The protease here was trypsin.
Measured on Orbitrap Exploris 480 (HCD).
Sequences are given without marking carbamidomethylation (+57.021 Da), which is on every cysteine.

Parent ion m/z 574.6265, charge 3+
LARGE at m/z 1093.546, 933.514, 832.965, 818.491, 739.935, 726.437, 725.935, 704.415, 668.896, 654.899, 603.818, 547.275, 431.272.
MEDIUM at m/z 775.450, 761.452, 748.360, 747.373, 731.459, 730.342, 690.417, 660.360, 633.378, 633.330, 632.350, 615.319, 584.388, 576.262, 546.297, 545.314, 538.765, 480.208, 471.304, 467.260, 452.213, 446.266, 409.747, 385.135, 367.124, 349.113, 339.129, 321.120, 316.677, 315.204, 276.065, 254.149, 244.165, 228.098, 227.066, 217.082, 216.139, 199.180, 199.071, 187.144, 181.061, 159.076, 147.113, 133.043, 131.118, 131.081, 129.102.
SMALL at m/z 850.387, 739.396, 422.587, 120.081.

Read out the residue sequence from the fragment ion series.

The 3+ precursor ion, m/z 574.6265, has neutral mass 1720.858 Da.

Take water plus a proton (19.018) as the start and read the y series from the C-terminus:
y1 147.113: +128.095 = K
y2 244.165: +97.052 = P
y3 315.204: +71.039 = A
y4 471.304: +156.100 = R
y5 584.388: +113.084 = L/I
y6 731.459: +147.071 = F
y7 818.491: +87.032 = S
y8 933.514: +115.023 = D
y9 1093.546: +160.032 = C(+57.02)
What remains between the final y ion and the whole peptide (MH+)? 628.32 = unidentified residues

Reading, N- to C-terminus: [628.32]CDSFLRAPK (unresolved stretches are given as masses). L = Leu or Ile.

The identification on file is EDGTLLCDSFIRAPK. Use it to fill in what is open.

628.32 = EDGTLL (calculated 628.307)
Calculated mass 1720.845 Da; observed 1720.858 Da.

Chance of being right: 0.90
Identified fragments: 120.08 immonium F; 129.10 y1-18; 133.04 immonium C(cam); 147.11 y1; 217.08 a2; 227.07 b2-18; 244.17 y2; 315.20 y3; 385.14 b4-18; 409.75 y7^2+; 467.26 y8^2+; 471.30 y4; 538.77 y9-17^2+; 547.28 y9^2+; 584.39 y5; 603.82 y10^2+; 660.36 y11^2+; 731.46 y6; 739.40 y13^2+; 818.49 y7; 933.51 y8; 1093.55 y9